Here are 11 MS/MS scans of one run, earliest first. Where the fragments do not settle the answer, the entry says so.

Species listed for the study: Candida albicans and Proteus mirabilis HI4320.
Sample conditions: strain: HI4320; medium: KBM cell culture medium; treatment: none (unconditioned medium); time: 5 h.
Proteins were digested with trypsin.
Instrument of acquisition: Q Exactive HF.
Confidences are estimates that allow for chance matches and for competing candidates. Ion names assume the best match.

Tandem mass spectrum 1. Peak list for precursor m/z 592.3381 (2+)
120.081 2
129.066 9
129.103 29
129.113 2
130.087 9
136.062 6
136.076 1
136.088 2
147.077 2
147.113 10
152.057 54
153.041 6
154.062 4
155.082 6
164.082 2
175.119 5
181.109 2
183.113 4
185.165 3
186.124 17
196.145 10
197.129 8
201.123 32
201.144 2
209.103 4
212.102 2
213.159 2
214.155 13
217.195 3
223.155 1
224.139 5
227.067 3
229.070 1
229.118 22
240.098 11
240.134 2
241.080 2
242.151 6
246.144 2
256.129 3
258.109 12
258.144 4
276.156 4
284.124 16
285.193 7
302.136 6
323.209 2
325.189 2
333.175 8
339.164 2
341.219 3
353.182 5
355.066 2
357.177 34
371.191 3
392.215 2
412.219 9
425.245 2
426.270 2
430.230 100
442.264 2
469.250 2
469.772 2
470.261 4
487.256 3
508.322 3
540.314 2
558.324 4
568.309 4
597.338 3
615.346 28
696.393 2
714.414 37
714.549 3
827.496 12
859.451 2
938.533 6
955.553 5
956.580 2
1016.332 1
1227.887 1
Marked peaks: [(147.113, "y1 +K"), (276.156, "y2 +E"), (333.175, "y3 +G"), (430.230, "y4 +P"), (558.324, "y5 +K"), (615.346, "y6 +G"), (714.414, "y7 +V"), (827.496, "y8 +I"), (955.553, "y9 +Q"), (229.118, "b2 +VE"), (357.177, "b3 +Q"), (470.261, "b4 +I"), (129.103, "y1-H2O"), (130.087, "y1-NH3"), (258.144, "y2-H2O"), (412.219, "y4-H2O"), (540.314, "y5-H2O"), (597.338, "y6-H2O"), (938.533, "y9-NH3"), (469.772, "y9-NH3(2+)"), (339.164, "b3-H2O"), (201.123, "a2"), (442.264, "a4"), (155.082, "PG internal"), (185.165, "IV-CO internal"), (186.124, "GK internal"), (213.159, "IV internal"), (214.155, "QI-CO internal"), (240.098, "EQ-H2O internal"), (242.151, "QI internal"), (258.109, "EQ internal"), (284.124, "PGE internal"), (285.193, "VGK internal"), (341.219, "QIV internal"), (353.182, "EQI-H2O internal"), (371.191, "EQI internal")]
Candidate peptides:
#1 VEQIVGKPGEK - 0.99
Error: +0.7 ppm
Intensity explained: 71%
Protein's organism: Proteus mirabilis

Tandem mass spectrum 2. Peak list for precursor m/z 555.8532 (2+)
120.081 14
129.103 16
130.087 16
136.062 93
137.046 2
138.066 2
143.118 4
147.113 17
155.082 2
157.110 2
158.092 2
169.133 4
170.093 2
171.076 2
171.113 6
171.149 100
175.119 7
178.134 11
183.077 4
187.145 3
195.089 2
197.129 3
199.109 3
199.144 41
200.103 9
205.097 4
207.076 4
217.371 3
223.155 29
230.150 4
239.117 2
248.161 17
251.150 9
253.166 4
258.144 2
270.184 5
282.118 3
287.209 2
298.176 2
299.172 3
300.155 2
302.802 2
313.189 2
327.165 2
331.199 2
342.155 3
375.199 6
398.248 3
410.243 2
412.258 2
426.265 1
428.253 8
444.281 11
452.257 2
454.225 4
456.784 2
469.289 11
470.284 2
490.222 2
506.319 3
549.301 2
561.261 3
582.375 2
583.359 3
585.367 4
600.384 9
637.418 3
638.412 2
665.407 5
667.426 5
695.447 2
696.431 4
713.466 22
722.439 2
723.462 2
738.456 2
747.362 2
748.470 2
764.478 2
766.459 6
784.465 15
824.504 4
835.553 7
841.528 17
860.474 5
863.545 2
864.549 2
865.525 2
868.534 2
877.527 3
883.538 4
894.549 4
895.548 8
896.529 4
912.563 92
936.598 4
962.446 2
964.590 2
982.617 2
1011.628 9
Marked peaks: [(147.113, "y1 +K"), (248.161, "y2 +T"), (444.281, "y4 +PV"), (600.384, "y5 +R"), (713.466, "y6 +L"), (841.528, "y7 +Q"), (912.563, "y8 +A"), (456.784, "y8(2+)"), (1011.628, "y9 +V"), (506.319, "y9(2+)"), (199.144, "b2 +VV"), (270.184, "b3 +A"), (667.426, "b6 +QLR"), (764.478, "b7 +P"), (863.545, "b8 +V"), (964.590, "b9 +T"), (129.103, "y1-H2O"), (130.087, "y1-NH3"), (230.150, "y2-H2O"), (582.375, "y5-H2O"), (583.359, "y5-NH3"), (824.504, "y7-NH3"), (412.258, "y7-H2O(2+)"), (894.549, "y8-H2O"), (171.149, "a2"), (835.553, "a8"), (936.598, "a9"), (143.118, "VA-CO internal"), (169.133, "PV-CO internal"), (171.113, "VA internal"), (197.129, "PV internal"), (200.103, "AQ internal"), (298.176, "PVT internal"), (299.172, "VAQ internal"), (313.189, "AQL internal"), (469.289, "AQLR internal"), (864.549, "b8+i")]
Candidate peptides:
#1 VVAQLRPVTK - 0.99
Error: -0.2 ppm
Intensity explained: 58%
Protein's organism: Proteus mirabilis

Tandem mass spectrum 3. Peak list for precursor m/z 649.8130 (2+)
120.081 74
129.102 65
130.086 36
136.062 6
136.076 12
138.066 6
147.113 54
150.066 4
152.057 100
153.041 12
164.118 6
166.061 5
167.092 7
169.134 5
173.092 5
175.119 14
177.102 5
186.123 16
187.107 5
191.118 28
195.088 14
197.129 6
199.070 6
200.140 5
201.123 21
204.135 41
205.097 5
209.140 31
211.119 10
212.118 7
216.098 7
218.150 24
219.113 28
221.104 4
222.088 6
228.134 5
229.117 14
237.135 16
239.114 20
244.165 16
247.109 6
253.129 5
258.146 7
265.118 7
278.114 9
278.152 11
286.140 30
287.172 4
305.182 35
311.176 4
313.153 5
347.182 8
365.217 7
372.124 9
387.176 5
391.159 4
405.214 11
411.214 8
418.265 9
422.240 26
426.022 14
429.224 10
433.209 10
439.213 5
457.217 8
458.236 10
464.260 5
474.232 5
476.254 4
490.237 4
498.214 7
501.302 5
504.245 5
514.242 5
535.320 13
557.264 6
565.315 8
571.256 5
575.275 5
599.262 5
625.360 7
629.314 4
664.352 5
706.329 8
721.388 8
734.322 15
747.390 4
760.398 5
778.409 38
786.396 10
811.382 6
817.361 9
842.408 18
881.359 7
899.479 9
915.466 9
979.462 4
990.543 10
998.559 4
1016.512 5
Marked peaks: [(147.113, "y1 +K"), (204.135, "y2 +G"), (305.182, "y3 +T"), (418.265, "y4 +L"), (842.408, "y8"), (979.462, "y9 +H"), (490.237, "y9(2+)"), (219.113, "b2 +FA"), (457.217, "b4 +TH"), (514.242, "b5 +G"), (571.256, "b6 +G"), (734.322, "b7 +Y"), (881.359, "b8 +M[Oxidation]"), (129.102, "y1-H2O"), (130.086, "y1-NH3"), (186.123, "y2-H2O"), (187.107, "y2-NH3"), (287.172, "y3-H2O"), (501.302, "y5-CH4SO"), (721.388, "y7-CH4SO"), (778.409, "y8-CH4SO"), (915.466, "y9-CH4SO"), (458.236, "y9-CH4SO(2+)"), (1016.512, "y10-CH4SO"), (439.213, "b4-H2O"), (817.361, "b8-CH4SO"), (191.118, "a2"), (429.224, "a4"), (706.329, "a7"), (278.114, "GGY internal"), (120.081, "imm. F"), (136.076, "imm. Y")]
Candidate peptides:
#1 FATHGGYM[Oxidation]LTGK - 0.99
Error: -0.8 ppm
Intensity explained: 46%
Protein's organism: Proteus mirabilis

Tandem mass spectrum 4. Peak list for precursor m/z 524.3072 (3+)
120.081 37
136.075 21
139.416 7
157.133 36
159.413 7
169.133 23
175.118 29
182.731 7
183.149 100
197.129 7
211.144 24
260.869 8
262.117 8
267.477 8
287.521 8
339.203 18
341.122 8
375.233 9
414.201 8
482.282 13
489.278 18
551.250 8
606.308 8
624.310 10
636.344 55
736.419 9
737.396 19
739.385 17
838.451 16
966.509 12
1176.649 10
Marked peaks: [(175.118, "y1 +R"), (482.282, "y4 +HGI"), (739.385, "y6 +QE"), (838.451, "y7 +V"), (966.509, "y8 +Q"), (1176.649, "y10 +PL"), (157.133, "a2"), (339.203, "PLQ internal")]
Candidate peptides:
#1 AIPIPLQVQEHGIR - 0.90
Error: +0.4 ppm
Intensity explained: 26%
Protein's organism: Proteus mirabilis
Probable second peptide in the scan: GGTTHLGLPVFNTVR [z=3] - y3 375.233, y4 489.278, b7 624.310, y5 636.344, b8 737.396

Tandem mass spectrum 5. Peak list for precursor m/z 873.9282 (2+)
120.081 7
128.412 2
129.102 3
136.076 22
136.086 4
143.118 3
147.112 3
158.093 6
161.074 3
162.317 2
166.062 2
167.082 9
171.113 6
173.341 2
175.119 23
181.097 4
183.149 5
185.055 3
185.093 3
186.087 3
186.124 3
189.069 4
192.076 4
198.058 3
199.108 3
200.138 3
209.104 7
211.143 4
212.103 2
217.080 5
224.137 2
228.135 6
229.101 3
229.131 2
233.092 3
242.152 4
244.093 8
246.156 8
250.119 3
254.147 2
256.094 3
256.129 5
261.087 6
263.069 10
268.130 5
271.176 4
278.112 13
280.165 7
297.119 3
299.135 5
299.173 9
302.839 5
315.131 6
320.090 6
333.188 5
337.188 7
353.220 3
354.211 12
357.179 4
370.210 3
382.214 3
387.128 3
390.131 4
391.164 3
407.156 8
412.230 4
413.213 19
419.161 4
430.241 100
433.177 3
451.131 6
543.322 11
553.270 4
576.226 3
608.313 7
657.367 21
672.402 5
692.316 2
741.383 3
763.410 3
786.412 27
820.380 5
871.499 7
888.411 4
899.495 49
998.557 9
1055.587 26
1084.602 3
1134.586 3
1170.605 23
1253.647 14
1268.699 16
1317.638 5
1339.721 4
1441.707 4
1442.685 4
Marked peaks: [(175.119, "y1 +R"), (246.156, "y2 +A"), (333.188, "y3 +S"), (430.241, "y4 +P"), (543.322, "y5 +I"), (657.367, "y6 +N"), (786.412, "y7 +E"), (899.495, "y8 +L"), (998.557, "y9 +V"), (1055.587, "y10 +G"), (1170.605, "y11 +D"), (242.152, "b3 +AGL"), (299.173, "b4 +G"), (158.093, "y1-NH3"), (229.131, "y2-NH3"), (412.230, "y4-H2O"), (413.213, "y4-NH3"), (1253.647, "y12-CH4SO"), (1441.707, "y14-CH4SO"), (224.137, "b3-H2O"), (271.176, "a4"), (143.118, "GL-CO internal"), (161.074, "GM-CO internal"), (167.082, "PS-H2O internal"), (171.113, "GL internal"), (183.149, "IP-CO internal"), (185.093, "PS internal"), (189.069, "GM internal"), (200.138, "NI-CO internal"), (211.143, "IP internal"), (228.135, "NI internal"), (244.093, "EN internal"), (256.129, "PSA internal"), (263.069, "M[Oxidation]D internal"), (320.090, "M[Oxidation]DG internal"), (357.179, "LEN internal"), (419.161, "M[Oxidation]DGV internal"), (451.131, "GMM[Oxidation]D internal")]
Candidate peptides:
#1 AGLGMM[Oxidation]DGVLENIPSAR - 0.95
Error: -1.3 ppm
Intensity explained: 63%
Protein's organism: Proteus mirabilis
Probable second peptide in the scan: YNEAPSNVAQAIIEAR [z=2] - b2 278.112, b3 407.156, y6 672.402, y8 871.499, y12 1268.699

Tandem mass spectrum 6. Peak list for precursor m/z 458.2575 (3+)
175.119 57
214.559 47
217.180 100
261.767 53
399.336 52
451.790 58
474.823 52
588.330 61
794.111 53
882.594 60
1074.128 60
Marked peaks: [(175.119, "y1 +R"), (588.330, "y4 +WLN")]
Candidate peptides:
#1 EKETLLAWLNR - 0.60
#2 something unlisted - 0.40

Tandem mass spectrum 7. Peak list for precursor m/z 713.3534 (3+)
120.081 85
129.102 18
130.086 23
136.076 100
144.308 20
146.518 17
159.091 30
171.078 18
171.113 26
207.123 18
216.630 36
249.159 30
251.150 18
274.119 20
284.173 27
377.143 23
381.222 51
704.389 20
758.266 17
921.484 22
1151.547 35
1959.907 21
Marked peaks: [(284.173, "y2 +HK"), (381.222, "y3 +P"), (1151.547, "y10"), (129.102, "y1-H2O"), (130.086, "y1-NH3"), (171.113, "a2"), (377.143, "FDN internal"), (120.081, "imm. F"), (136.076, "imm. Y"), (159.091, "imm. W")]
Candidate peptides:
#1 TPFDNLIWDVGHQAYPHK - 0.60
#2 something unlisted - 0.40

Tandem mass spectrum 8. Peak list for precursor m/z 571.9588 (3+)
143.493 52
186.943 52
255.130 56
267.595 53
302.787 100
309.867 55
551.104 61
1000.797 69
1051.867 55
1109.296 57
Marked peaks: [(255.130, "y5(2+)")]
Candidate peptides:
#1 MGAYSVQLLLEGYGGR - 0.60
#2 something unlisted - 0.40

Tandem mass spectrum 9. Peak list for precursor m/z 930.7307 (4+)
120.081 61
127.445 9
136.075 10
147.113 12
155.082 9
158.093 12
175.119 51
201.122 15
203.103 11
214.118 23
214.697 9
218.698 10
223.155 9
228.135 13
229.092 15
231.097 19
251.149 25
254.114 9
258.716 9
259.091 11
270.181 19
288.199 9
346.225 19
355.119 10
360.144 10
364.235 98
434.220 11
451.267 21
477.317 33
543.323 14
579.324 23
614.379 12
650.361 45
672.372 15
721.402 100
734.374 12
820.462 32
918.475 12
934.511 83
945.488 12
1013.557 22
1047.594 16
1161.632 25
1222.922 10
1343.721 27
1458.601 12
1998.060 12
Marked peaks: [(175.119, "y1 +R"), (288.199, "y2 +L"), (451.267, "y3 +Y"), (579.324, "y4 +Q"), (650.361, "y5 +A"), (721.402, "y6 +A"), (820.462, "y7 +V"), (934.511, "y8 +N"), (1047.594, "y9 +I"), (1161.632, "y10 +N"), (364.235, "b3 +LLH"), (477.317, "b4 +I"), (614.379, "b5 +H"), (1013.557, "b8 +ENR"), (158.093, "y1-NH3"), (346.225, "b3-H2O"), (155.082, "PG internal"), (201.122, "SI internal"), (203.103, "TE-CO internal"), (214.118, "NV internal"), (223.155, "LH-CO internal"), (228.135, "IN internal"), (229.092, "NN internal"), (231.097, "TE internal"), (251.149, "LH internal"), (259.091, "EE internal"), (120.081, "imm. F"), (136.075, "imm. Y")]
Candidate peptides:
#1 LLHIHENRPGIMNSINNVFTEENINVAAQYLR - 0.90
Error: -1.7 ppm
Intensity explained: 78%
Protein's organism: Proteus mirabilis

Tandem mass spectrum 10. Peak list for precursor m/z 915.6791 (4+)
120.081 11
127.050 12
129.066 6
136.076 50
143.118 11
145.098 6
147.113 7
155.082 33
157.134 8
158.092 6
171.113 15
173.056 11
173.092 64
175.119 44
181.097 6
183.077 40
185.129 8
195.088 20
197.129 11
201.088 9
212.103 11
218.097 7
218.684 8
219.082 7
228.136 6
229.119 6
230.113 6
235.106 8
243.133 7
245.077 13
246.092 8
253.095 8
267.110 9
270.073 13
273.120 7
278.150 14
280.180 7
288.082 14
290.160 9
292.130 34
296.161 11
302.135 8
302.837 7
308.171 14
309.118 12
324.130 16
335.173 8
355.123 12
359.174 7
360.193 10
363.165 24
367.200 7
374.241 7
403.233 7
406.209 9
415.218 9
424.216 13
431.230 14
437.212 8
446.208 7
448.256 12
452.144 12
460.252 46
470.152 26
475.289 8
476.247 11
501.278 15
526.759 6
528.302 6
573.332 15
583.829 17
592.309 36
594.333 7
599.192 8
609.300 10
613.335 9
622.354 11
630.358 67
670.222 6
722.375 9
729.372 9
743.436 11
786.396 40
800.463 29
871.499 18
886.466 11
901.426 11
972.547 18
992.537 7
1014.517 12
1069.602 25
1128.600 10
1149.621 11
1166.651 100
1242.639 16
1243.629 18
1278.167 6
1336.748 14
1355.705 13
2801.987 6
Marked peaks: [(175.119, "y1 +R"), (403.233, "y3 +ID"), (460.252, "y4 +G"), (573.332, "y5 +I"), (630.358, "y6 +G"), (743.436, "y7 +L"), (800.463, "y8 +G"), (871.499, "y9 +A"), (972.547, "y10 +T"), (1069.602, "y11 +P"), (1166.651, "y12 +P"), (583.829, "y12(2+)"), (1336.748, "y14 +GL"), (201.088, "b2 +EA"), (158.092, "y1-NH3"), (273.120, "y2-NH3"), (613.335, "y6-NH3"), (1149.621, "y12-NH3"), (992.537, "y20-NH3(2+)"), (183.077, "b2-H2O"), (355.123, "b4-H2O"), (470.152, "b5-H2O"), (599.192, "b6-H2O"), (173.092, "a2"), (230.113, "a3"), (129.066, "AG internal"), (143.118, "GL-CO internal"), (157.134, "AL-CO internal"), (171.113, "GL internal"), (173.056, "GD internal"), (185.129, "AL internal"), (195.088, "HG internal"), (219.082, "AM[Oxidation] internal"), (228.136, "GLG internal"), (229.119, "ID internal"), (243.133, "LE internal"), (245.077, "DE internal"), (253.095, "DH internal"), (267.110, "EH internal"), (278.150, "PPT-H2O internal"), (288.082, "GDD internal"), (296.161, "PPT internal"), (308.171, "HGL internal"), (324.130, "EHG internal"), (367.200, "PPTA internal"), (415.218, "TALE internal"), (424.216, "PPTAG internal"), (437.212, "LEHG internal"), (120.081, "imm. F"), (136.076, "imm. Y")]
Candidate peptides:
#1 EAGDDEAM[Oxidation]FFDHDYITALEHGLPPTAGLGIGIDR - 0.90
Error: -0.4 ppm
Intensity explained: 61%
Protein's organism: Proteus mirabilis

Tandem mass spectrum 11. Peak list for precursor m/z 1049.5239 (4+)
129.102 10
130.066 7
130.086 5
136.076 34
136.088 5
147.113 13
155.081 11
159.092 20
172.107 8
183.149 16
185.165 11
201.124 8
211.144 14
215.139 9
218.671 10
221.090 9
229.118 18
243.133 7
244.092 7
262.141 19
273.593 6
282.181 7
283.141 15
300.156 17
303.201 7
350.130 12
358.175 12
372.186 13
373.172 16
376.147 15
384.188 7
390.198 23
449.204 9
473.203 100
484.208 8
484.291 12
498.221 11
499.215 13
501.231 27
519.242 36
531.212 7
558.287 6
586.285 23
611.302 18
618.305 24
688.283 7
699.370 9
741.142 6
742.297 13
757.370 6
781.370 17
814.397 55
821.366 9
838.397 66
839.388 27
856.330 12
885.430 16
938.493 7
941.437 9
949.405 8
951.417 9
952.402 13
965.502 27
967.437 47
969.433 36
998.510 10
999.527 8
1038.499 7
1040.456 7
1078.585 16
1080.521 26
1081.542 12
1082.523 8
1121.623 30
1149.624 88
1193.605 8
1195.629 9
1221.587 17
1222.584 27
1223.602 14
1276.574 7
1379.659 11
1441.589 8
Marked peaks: [(147.113, "y1 +K"), (262.141, "y2 +D"), (390.198, "y3 +Q"), (519.242, "y4 +E"), (618.305, "y5 +V"), (781.370, "y6 +Y"), (838.397, "y7 +G"), (967.437, "y8 +E"), (1080.521, "y9 +L"), (1193.605, "y10 +L"), (1379.659, "y12 +DA"), (484.291, "b4"), (965.502, "b9"), (1078.585, "b10 +L"), (1149.624, "b11 +A"), (129.102, "y1-H2O"), (130.086, "y1-NH3"), (372.186, "y3-H2O"), (373.172, "y3-NH3"), (501.231, "y4-H2O"), (821.366, "y7-NH3"), (185.165, "a2"), (1121.623, "a11"), (282.181, "LAP internal"), (283.141, "PGQ internal"), (300.156, "LDA internal"), (358.175, "PPY internal"), (376.147, "PYD internal"), (384.188, "PGQT internal"), (449.204, "EGYV internal"), (473.203, "PPYD internal"), (499.215, "PGQTD internal"), (586.285, "PPYDI internal"), (699.370, "PPYDIL internal"), (136.076, "imm. Y")]
Candidate peptides:
#1 VIDRPPSAELAPGQTDQDNLPPYDILDALLEGYVEQDK - 0.90
Error: +0.5 ppm
Intensity explained: 58%
Protein's organism: Proteus mirabilis